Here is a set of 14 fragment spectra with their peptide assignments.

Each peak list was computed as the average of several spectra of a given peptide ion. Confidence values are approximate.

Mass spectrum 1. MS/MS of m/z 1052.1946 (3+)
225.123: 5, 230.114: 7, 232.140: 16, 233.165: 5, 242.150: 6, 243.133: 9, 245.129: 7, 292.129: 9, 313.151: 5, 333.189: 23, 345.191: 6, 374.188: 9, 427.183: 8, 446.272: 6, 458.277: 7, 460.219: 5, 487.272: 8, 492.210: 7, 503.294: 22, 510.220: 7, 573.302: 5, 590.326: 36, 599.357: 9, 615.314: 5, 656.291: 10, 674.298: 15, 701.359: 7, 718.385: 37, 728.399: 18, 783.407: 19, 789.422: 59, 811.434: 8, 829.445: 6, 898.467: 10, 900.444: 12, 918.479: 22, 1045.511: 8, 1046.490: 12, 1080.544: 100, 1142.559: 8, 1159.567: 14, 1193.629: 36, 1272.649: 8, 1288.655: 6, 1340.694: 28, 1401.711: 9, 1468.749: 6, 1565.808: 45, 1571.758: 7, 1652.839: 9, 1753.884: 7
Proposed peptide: ELN[Deamidated]STQPFQLLETSPQFIYQAQSGLTGR
Match probability: 99%
Source protein: Membrane protein insertase YidC (yidC, P25714); Species: Escherichia coli
Matched peaks: {"232.14": "y2", "333.19": "y3", "446.27": "y4", "503.29": "y5", "590.33": "y6", "718.39": "y7", "789.42": "y8", "1080.54": "y10", "1193.63": "y11", "1340.69": "y12", "1468.75": "y13", "1565.81": "y14", "783.41": "y14++", "1652.84": "y15", "1753.88": "y16", "243.13": "b2", "674.30": "b6", "1159.57": "b10", "1272.65": "b11", "573.30": "y6-NH3", "701.36": "y7-NH3", "225.12": "b2-H2O", "427.18": "b4-H2O", "656.29": "b6-H2O", "1571.76": "b14-H2O", "230.11": "int TQ", "242.15": "int QL", "245.13": "int PF", "292.13": "int YQ", "313.15": "int SPQ", "460.22": "int SPQF", "599.36": "int PFQLL", "728.40": "int PFQLLE"}

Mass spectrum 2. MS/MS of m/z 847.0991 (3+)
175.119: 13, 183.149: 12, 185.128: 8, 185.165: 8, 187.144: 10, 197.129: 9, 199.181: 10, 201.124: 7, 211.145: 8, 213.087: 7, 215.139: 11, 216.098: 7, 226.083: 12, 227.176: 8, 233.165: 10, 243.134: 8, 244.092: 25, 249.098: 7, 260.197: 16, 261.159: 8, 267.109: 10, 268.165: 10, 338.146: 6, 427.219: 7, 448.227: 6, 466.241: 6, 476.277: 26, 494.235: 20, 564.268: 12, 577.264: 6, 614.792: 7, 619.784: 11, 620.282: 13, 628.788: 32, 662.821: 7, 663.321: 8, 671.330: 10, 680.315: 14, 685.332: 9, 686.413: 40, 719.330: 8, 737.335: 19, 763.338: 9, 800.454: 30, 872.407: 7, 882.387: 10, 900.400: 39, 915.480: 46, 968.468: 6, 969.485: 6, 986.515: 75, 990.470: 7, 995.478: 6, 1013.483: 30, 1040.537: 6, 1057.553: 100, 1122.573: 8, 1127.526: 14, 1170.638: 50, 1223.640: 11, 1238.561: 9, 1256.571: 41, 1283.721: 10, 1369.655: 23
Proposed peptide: EHAGVWGYLNELLAADNPISELK
Match probability: 99%
Source protein: N-succinylarginine dihydrolase (astB, P76216); Species: Escherichia coli
Matched peaks: {"260.20": "y2", "476.28": "y4", "686.41": "y6", "800.45": "y7", "915.48": "y8", "986.52": "y9", "1057.55": "y10", "1170.64": "y11", "1283.72": "y12", "267.11": "b2", "338.15": "b3", "494.24": "b5", "680.32": "b6", "737.34": "b7", "900.40": "b8", "1013.48": "b9", "1127.53": "b10", "564.27": "b10++", "1256.57": "b11", "628.79": "b11++", "1369.66": "b12", "685.33": "b12++", "969.49": "y9-NH3", "249.10": "b2-H2O", "719.33": "b7-H2O", "882.39": "b8-H2O", "995.48": "b9-H2O", "1238.56": "b11-H2O", "619.78": "b11-H2O++", "466.24": "a5", "872.41": "a8", "183.15": "int PI-CO", "185.13": "int LA", "199.18": "int LL-CO", "201.12": "int IS", "211.15": "int PI", "215.14": "int EL-CO", "216.10": "int NE-CO", "226.08": "int NE-H2O", "227.18": "int LL", "243.13": "int EL", "244.09": "int NE", "427.22": "int PISE", "620.28": "b11-H2O++ M+1"}

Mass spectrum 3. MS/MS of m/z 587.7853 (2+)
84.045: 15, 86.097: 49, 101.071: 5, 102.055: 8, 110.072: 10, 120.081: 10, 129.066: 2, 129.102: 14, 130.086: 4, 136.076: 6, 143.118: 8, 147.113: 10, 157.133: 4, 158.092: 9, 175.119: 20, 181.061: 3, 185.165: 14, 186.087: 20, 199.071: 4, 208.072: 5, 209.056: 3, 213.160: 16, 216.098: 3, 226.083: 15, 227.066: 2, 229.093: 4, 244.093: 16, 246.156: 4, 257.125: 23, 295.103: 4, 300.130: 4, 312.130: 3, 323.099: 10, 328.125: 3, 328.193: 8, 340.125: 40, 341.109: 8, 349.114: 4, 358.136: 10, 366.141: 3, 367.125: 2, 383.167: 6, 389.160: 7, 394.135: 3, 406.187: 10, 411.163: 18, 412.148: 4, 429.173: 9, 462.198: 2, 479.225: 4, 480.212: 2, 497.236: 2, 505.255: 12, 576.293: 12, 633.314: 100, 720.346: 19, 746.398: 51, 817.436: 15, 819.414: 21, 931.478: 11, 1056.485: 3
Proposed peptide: ENNALGAVC[Carbamidomethyl]AR
Match probability: 99%
Source protein: NAD-dependent dihydropyrimidine dehydrogenase subunit PreT (preT, P76440); Species: Escherichia coli
Matched peaks: {"175.12": "y1", "246.16": "y2", "406.19": "y3", "505.26": "y4", "576.29": "y5", "633.31": "y6", "746.40": "y7", "817.44": "y8", "931.48": "y9", "244.09": "b2", "358.14": "b3", "429.17": "b4", "158.09": "y1-NH3", "389.16": "y3-NH3", "226.08": "b2-H2O", "227.07": "b2-NH3", "340.13": "b3-H2O", "341.11": "b3-NH3", "411.16": "b4-H2O", "412.15": "b4-NH3", "102.06": "a1", "216.10": "a2", "101.07": "int GA-CO", "129.07": "int GA", "186.09": "int NA", "229.09": "int NN", "300.13": "int NNA", "84.05": "imm E-H2O", "86.10": "imm L/I"}

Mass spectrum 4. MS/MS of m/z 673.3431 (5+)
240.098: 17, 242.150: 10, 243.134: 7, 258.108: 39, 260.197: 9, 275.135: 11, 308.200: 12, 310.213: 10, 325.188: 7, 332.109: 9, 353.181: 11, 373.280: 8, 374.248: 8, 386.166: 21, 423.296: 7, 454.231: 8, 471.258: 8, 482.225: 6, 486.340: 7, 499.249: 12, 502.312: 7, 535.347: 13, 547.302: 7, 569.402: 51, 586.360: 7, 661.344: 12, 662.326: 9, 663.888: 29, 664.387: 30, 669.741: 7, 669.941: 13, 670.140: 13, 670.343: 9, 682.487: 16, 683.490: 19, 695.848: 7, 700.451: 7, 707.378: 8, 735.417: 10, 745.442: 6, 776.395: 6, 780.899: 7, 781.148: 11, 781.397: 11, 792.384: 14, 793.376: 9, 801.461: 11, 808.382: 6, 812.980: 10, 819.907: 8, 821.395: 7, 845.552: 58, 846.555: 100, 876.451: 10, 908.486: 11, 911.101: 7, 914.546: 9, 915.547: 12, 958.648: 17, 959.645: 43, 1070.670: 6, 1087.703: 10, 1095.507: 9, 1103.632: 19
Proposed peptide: EILVEHYDNIEQKIDDIDHEIADLQAKR
Match probability: 90%
Source protein: Proline/betaine transporter (proP, P0C0L7); Species: Escherichia coli
Matched peaks: {"374.25": "y3", "502.31": "y4", "308.20": "y5++", "801.46": "y7", "914.55": "y8", "819.91": "y14++", "876.45": "y15++", "243.13": "b2", "1095.51": "b9-H2O", "669.74": "prec-H2O^5", "669.94": "prec-NH3^5", "670.14": "prec-NH3^5 M+1", "670.34": "prec-NH3^5 M+2"}

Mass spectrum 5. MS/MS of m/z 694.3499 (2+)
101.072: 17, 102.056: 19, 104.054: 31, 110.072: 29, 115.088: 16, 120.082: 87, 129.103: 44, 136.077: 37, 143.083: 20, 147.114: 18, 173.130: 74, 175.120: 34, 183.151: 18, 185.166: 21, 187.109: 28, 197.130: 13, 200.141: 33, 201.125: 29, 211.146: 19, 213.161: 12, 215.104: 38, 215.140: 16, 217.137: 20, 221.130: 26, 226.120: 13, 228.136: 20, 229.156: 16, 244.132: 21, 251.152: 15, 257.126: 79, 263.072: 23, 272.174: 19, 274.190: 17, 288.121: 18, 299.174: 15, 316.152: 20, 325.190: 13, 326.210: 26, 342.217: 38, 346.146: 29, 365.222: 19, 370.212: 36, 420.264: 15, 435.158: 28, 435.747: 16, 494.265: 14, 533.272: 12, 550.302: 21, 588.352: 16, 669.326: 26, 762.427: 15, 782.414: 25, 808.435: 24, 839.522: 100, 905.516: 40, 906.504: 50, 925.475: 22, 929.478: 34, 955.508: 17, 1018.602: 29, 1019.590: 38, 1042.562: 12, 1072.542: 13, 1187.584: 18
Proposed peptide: DVMLFISYSGGAK
Match probability: 99%
Source protein: Arabinose 5-phosphate isomerase GutQ (gutQ, P17115); Species: Escherichia coli
Matched peaks: {"147.11": "y1", "669.33": "y7", "782.41": "y8", "929.48": "y9", "1042.56": "y10", "215.10": "b2", "346.15": "b3", "129.10": "y1-H2O", "200.14": "y2-H2O", "201.13": "y2-NH3", "187.11": "a2", "104.05": "imm M", "120.08": "imm F", "136.08": "imm Y"}

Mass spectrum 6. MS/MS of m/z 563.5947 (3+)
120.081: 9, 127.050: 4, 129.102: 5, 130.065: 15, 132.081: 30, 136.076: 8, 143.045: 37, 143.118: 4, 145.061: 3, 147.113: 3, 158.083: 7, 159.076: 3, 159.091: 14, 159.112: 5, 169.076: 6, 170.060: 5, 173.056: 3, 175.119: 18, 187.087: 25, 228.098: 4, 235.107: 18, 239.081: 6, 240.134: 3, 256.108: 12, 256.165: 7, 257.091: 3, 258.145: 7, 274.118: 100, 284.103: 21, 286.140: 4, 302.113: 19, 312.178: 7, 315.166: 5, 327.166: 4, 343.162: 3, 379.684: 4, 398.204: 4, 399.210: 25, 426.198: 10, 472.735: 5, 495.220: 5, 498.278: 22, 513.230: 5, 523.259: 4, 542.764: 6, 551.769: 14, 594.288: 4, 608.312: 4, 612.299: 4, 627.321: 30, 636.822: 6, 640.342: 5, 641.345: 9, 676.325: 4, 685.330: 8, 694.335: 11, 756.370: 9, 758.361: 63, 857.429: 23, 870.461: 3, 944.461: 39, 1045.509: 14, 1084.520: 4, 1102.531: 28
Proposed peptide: DWN[Deamidated]GLGTSVMEVSHR
Match probability: 99%
Source protein: Phosphoserine aminotransferase (serC, P23721); Species: Escherichia coli
Matched peaks: {"175.12": "y1", "312.18": "y2", "399.21": "y3", "498.28": "y4", "627.32": "y5", "758.36": "y6", "379.68": "y6++", "857.43": "y7", "944.46": "y8", "472.74": "y8++", "1045.51": "y9", "523.26": "y9++", "1102.53": "y10", "551.77": "y10++", "608.31": "y11++", "636.82": "y12++", "694.34": "y13++", "302.11": "b2", "1084.52": "y10-H2O", "542.76": "y10-H2O++", "685.33": "y13-H2O++", "284.10": "b2-H2O", "274.12": "a2", "145.06": "int N[Deamidated]G-CO", "159.08": "int GT", "173.06": "int N[Deamidated]G", "286.14": "int N[Deamidated]GL", "343.16": "int N[Deamidated]GLG", "159.09": "imm W"}

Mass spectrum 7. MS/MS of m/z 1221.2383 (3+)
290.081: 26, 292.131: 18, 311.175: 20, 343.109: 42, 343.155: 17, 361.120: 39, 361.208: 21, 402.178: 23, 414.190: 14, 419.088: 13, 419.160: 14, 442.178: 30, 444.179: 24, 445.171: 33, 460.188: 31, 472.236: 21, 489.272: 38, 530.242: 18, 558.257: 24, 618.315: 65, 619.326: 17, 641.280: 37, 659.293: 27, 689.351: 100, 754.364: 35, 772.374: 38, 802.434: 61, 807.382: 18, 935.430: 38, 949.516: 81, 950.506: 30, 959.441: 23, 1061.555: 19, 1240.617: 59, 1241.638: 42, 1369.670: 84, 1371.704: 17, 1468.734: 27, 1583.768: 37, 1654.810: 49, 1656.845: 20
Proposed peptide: EC[Carbamidomethyl]AVQALYSWQLSQN[Deamidated]DIADVEYQFLAEQDVK
Match probability: 98%
Source protein: Transcription antitermination protein NusB (nusB, P0A780); Species: Escherichia coli
Matched peaks: {"361.21": "y3", "489.27": "y4", "618.32": "y5", "689.35": "y6", "802.43": "y7", "949.52": "y8", "1240.62": "y10", "1369.67": "y11", "1468.73": "y12", "1583.77": "y13", "1654.81": "y14", "290.08": "b2", "361.12": "b3", "460.19": "b4", "659.29": "b6", "772.37": "b7", "935.43": "b8", "472.24": "y4-NH3", "343.11": "b3-H2O", "442.18": "b4-H2O", "641.28": "b6-H2O", "754.36": "b7-H2O", "292.13": "int YQ", "402.18": "int SWQ", "444.18": "int AEQD", "619.33": "y5 M+1", "950.51": "y8 M+1", "1241.64": "y10 M+1"}

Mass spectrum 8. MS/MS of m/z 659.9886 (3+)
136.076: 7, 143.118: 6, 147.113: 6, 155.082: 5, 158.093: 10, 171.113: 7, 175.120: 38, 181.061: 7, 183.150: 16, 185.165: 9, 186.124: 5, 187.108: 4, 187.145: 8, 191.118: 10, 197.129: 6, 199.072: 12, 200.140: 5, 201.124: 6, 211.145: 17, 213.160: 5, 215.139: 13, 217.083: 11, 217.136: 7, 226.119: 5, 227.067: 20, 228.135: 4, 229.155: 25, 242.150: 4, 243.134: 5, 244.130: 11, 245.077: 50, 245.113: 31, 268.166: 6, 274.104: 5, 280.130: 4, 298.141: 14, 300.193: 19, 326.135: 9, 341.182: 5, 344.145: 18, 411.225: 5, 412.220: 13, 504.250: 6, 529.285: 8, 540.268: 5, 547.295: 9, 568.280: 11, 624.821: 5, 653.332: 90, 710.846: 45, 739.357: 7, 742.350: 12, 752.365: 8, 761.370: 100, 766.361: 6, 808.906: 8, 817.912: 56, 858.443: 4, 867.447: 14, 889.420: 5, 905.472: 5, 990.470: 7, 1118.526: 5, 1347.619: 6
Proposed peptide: EDVLTDGIQTFPDRTDR
Match probability: 99%
Matched peaks: {"175.12": "y1", "547.30": "y4", "504.25": "y8++", "568.28": "y9++", "624.82": "y10++", "653.33": "y11++", "710.85": "y12++", "761.37": "y13++", "817.91": "y14++", "867.45": "y15++", "245.08": "b2", "344.15": "b3", "158.09": "y1-NH3", "529.29": "y4-H2O", "742.35": "y6-NH3", "889.42": "y7-NH3", "990.47": "y8-NH3", "1118.53": "y9-NH3", "752.37": "y13-H2O++", "808.91": "y14-H2O++", "858.44": "y15-H2O++", "227.07": "b2-H2O", "326.14": "b3-H2O", "540.27": "b5-H2O", "217.08": "a2", "143.12": "int GI-CO", "171.11": "int GI", "185.17": "int VL-CO", "187.15": "int LT-CO", "197.13": "int LT-H2O", "213.16": "int VL", "215.14": "int LT", "242.15": "int IQ", "274.10": "int TDG"}

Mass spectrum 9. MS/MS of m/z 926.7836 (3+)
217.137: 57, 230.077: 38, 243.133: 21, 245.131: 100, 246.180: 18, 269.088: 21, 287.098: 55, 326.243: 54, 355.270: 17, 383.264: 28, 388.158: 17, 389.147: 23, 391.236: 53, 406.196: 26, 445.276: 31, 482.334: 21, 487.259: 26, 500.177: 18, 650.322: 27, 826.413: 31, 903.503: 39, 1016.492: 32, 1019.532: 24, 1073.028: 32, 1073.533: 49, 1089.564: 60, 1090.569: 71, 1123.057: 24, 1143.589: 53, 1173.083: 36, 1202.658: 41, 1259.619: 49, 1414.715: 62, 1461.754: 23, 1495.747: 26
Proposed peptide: DNGFTVLDAC[Carbamidomethyl]QVNDRSVDDVIAQVK
Match probability: 90%
Source protein: Agmatinase (speB, P60651); Species: Escherichia coli
Matched peaks: {"246.18": "y2", "445.28": "y4", "1016.49": "y18++", "1073.03": "y19++", "1173.08": "y21++", "230.08": "b2", "287.10": "b3", "269.09": "b3-H2O", "388.16": "int C[Carbamidomethyl]QV", "1073.53": "y19++ M+1"}

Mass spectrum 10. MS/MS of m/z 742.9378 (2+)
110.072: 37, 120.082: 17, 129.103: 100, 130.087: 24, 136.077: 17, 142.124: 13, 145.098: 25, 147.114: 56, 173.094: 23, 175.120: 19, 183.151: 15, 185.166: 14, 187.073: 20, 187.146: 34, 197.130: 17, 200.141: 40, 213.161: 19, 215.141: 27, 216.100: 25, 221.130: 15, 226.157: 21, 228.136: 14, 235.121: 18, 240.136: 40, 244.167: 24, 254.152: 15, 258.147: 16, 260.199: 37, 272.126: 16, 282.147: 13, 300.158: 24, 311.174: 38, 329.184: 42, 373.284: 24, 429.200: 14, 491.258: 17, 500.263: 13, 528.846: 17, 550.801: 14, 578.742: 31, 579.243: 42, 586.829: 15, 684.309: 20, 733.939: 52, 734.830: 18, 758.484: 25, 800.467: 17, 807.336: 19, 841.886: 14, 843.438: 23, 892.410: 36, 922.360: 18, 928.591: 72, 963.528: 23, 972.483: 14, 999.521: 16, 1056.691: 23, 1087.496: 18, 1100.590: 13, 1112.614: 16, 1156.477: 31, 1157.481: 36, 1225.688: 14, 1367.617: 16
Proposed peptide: EGIEKGIANSILIK
Match probability: 99%
Source protein: Enolase (eno, P0A6P9); Species: Escherichia coli
Matched peaks: {"147.11": "y1", "260.20": "y2", "373.28": "y3", "758.48": "y7", "928.59": "y9", "1056.69": "y10", "528.85": "y10++", "187.07": "b2", "300.16": "b3", "429.20": "b4", "999.52": "b10", "500.26": "b10++", "1112.61": "b11", "1225.69": "b12", "129.10": "y1-H2O", "130.09": "y1-NH3", "282.15": "b3-H2O", "491.26": "b10-H2O++", "733.94": "prec-H2O++"}

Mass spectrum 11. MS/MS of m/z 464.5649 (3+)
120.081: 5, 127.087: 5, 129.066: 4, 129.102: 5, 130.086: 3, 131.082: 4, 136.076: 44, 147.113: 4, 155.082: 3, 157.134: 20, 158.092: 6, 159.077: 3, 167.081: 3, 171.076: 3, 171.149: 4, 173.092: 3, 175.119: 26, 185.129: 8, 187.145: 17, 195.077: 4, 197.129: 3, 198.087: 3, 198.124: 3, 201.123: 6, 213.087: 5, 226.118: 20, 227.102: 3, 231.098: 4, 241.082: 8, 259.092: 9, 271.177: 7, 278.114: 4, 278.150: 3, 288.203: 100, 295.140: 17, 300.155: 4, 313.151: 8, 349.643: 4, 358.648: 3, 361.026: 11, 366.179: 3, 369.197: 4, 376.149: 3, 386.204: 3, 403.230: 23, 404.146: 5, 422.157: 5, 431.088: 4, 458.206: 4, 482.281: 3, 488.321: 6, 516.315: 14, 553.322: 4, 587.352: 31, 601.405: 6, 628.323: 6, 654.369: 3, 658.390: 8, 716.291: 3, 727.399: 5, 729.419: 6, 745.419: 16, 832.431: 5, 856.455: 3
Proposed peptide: EEYPQSAAIDLR
Match probability: 99%
Matched peaks: {"175.12": "y1", "288.20": "y2", "403.23": "y3", "516.32": "y4", "587.35": "y5", "658.39": "y6", "745.42": "y7", "259.09": "b2", "422.16": "b3", "158.09": "y1-NH3", "271.18": "y2-NH3", "386.20": "y3-NH3", "856.46": "y8-NH3", "241.08": "b2-H2O", "404.15": "b3-H2O", "716.29": "b6-H2O", "231.10": "a2", "131.08": "int SA-CO", "157.13": "int AI-CO", "159.08": "int SA", "185.13": "int AI", "198.12": "int PQ-CO", "226.12": "int PQ", "295.14": "int PQS-H2O", "300.16": "int AID", "313.15": "int PQS", "136.08": "imm Y"}

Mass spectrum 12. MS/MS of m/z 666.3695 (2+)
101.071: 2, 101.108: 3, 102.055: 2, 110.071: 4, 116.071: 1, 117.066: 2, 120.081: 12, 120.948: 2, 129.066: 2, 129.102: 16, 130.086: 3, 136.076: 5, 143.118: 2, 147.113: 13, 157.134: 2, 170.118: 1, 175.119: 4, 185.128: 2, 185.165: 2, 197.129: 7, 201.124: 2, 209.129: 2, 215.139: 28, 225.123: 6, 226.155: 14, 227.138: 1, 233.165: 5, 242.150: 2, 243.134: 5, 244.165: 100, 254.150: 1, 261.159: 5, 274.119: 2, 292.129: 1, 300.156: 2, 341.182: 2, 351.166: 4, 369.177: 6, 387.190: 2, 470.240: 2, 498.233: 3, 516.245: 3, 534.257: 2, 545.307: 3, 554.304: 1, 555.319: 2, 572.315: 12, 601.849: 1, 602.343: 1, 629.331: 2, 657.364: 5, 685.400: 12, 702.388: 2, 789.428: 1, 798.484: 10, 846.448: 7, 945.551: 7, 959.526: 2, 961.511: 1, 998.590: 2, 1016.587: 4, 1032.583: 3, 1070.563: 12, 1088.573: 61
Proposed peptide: EIGSFLLGRDPK
Match probability: 99%
Source protein: Tryptophanase (tnaA, P0A853); Species: Escherichia coli
Matched peaks: {"147.11": "y1", "244.17": "y2", "572.32": "y5", "685.40": "y6", "798.48": "y7", "945.55": "y8", "1032.58": "y9", "545.31": "y10++", "601.85": "y11++", "243.13": "b2", "300.16": "b3", "387.19": "b4", "534.26": "b5", "1088.57": "b10", "129.10": "y1-H2O", "130.09": "y1-NH3", "226.16": "y2-H2O", "227.14": "y2-NH3", "341.18": "y3-H2O", "554.30": "y5-H2O", "225.12": "b2-H2O", "369.18": "b4-H2O", "516.25": "b5-H2O", "629.33": "b6-H2O", "1070.56": "b10-H2O", "102.06": "a1", "215.14": "a2", "657.36": "prec-H2O++", "233.17": "int FL-CO", "261.16": "int FL", "274.12": "int GSF-H2O", "292.13": "int GSF", "101.11": "imm K", "120.08": "imm F", "602.34": "y11++ M+1"}

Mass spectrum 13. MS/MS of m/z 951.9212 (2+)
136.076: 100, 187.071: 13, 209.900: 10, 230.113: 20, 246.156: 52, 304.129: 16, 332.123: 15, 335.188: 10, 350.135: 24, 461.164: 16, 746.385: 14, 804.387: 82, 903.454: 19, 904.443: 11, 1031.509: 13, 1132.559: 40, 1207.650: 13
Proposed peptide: EGYEYETQVSIENDAR
Match probability: 90%
Source protein: DNA recombination protein RmuC (rmuC, P0AG71); Species: Escherichia coli
Matched peaks: {"246.16": "y2", "804.39": "y7", "903.45": "y8", "1031.51": "y9", "1132.56": "y10", "187.07": "b2", "350.14": "b3", "332.12": "b3-H2O", "461.16": "b4-H2O", "230.11": "int TQ", "136.08": "imm Y", "904.44": "y8 M+1"}

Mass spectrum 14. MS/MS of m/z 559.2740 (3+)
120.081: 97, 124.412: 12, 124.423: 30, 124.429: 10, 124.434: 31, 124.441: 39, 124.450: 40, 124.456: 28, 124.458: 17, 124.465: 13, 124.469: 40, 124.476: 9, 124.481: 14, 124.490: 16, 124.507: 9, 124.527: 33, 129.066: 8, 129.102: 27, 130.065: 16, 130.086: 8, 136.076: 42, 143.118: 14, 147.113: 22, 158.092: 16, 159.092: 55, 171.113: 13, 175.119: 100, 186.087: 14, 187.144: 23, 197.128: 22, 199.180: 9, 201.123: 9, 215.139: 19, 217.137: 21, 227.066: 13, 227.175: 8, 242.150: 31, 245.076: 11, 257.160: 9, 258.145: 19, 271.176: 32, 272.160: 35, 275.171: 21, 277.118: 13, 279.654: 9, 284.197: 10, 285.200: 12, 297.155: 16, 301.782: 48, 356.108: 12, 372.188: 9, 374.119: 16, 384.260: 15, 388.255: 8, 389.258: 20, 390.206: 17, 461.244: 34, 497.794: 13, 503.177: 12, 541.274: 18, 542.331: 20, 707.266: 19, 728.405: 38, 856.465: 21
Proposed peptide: EDEFWLQGLPAQSR
Match probability: 99%
Source protein: Hydroxyacylglutathione hydrolase GloC (gloC, P75849); Species: Escherichia coli
Matched peaks: {"175.12": "y1", "390.21": "y3", "461.24": "y4", "279.65": "y5++", "728.41": "y7", "856.47": "y8", "245.08": "b2", "374.12": "b3", "707.27": "b5", "158.09": "y1-NH3", "541.27": "y5-NH3", "227.07": "b2-H2O", "356.11": "b3-H2O", "503.18": "b4-H2O", "297.16": "int PAQ", "120.08": "imm F", "159.09": "imm W"}

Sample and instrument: In terms of species, the sample is from Escherichia coli. MS/MS fragmentation: HCD.